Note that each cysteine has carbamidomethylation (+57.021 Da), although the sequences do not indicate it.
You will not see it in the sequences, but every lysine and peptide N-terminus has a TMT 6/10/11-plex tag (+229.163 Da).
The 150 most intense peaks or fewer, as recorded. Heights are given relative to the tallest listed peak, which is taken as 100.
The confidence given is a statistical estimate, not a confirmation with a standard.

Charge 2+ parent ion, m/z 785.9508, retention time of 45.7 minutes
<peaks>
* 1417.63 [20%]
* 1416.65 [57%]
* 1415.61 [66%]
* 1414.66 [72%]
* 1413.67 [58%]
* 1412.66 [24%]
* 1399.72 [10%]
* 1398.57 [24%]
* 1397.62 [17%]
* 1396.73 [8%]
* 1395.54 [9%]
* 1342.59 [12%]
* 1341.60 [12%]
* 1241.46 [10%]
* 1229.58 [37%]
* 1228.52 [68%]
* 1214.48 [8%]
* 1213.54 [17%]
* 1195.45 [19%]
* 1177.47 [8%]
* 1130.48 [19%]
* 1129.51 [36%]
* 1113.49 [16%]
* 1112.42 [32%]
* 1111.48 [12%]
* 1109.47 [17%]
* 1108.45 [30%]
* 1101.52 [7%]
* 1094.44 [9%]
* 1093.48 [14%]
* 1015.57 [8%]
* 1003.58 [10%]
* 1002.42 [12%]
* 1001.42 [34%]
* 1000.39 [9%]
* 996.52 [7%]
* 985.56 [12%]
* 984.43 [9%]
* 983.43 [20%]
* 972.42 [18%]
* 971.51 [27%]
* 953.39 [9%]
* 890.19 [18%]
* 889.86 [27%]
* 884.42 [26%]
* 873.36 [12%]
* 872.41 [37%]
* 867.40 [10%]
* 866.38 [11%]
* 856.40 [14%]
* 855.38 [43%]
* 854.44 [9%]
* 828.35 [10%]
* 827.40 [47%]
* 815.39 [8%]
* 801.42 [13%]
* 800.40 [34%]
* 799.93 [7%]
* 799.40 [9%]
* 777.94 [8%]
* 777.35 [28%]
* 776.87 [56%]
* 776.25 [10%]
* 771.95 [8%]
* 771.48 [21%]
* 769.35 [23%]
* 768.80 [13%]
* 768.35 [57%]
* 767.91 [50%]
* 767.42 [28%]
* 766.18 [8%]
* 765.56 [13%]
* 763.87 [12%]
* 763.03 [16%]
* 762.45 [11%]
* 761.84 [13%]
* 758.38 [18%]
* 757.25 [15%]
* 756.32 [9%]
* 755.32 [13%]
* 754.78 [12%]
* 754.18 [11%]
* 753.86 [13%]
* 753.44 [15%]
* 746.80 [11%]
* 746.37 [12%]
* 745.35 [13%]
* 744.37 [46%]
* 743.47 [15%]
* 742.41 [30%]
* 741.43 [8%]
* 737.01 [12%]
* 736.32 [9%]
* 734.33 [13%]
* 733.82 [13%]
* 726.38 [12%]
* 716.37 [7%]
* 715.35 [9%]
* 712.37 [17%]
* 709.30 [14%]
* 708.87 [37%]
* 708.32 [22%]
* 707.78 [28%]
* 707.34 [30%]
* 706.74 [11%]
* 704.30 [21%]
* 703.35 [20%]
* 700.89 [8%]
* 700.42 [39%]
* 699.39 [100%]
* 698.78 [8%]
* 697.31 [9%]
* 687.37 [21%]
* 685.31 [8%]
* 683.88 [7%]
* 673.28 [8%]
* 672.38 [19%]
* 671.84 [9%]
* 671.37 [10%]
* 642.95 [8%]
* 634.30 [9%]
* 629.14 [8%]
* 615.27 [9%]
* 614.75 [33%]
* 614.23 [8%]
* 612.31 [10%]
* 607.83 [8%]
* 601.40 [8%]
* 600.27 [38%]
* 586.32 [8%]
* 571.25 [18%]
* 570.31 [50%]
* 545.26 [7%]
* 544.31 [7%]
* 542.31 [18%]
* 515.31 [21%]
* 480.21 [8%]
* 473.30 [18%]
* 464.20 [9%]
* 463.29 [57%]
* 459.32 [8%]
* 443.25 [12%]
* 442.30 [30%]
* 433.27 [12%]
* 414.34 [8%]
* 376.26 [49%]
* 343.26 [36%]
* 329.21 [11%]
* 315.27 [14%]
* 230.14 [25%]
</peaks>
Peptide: LVQEQGSHSK, 0.99
Molecular formula: C62[13C]8H117N17[15N]2O21
Calculated monoisotopic mass: 1569.8881 Da
Explained intensity: 39%
Bonds covered: 9 of 9
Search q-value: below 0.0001
Measured neutral mass: 1569.887 Da
Order not shown by the fragments: none
Fragment annotation: {"315.27": "a_1", "343.26": "b_1", "376.26": "y_1", "414.34": "a_2", "442.30": "b_2", "443.25": "b_2 iso1", "463.29": "y_2", "464.20": "y_2 iso1", "542.31": "a_3", "570.31": "b_3", "571.25": "b_3 iso1", "600.27": "y_3", "601.40": "y_3 iso1", "614.75": "y_9++", "671.37": "a_4", "687.37": "y_4", "699.39": "b_4", "700.42": "b_4 iso1", "726.38": "y_5-H2O", "744.37": "y_5", "745.35": "y_5 iso1", "776.87": "precursor-H2O++", "827.40": "b_5", "828.35": "b_5 iso1", "854.44": "y_6-H2O", "866.38": "b_6-H2O", "872.41": "y_6", "873.36": "y_6 iso1", "884.42": "b_6", "971.51": "b_7", "972.42": "b_7 iso1", "983.43": "y_7-H2O", "1001.42": "y_7", "1002.42": "y_7 iso1", "1108.45": "b_8", "1109.47": "b_8 iso1", "1111.48": "y_8-H2O", "1129.51": "y_8", "1130.48": "y_8 iso1", "1228.52": "y_9", "1229.58": "y_9 iso1"}

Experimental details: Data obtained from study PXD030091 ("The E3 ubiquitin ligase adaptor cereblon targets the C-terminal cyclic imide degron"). The study's record names Homo sapiens and Bos taurus. The study maps C-terminal cyclic imide post-translational modifications in proteins and tests whether the E3 ligase adaptor cereblon recognises them as degrons. Proteomes of tissues (red blood cells, bovine lens) and human cell lines were profiled by TMT-labelled quantitative proteomics to see how cereblon regulates these modifications globally. Recorded for this sample: strain: HEK293T; material: cells. The peptides result from digestion with trypsin. Spectra from Orbitrap Fusion Lumos, fragmentation method CID. Expect fragment mass errors of up to 0.5 m/z.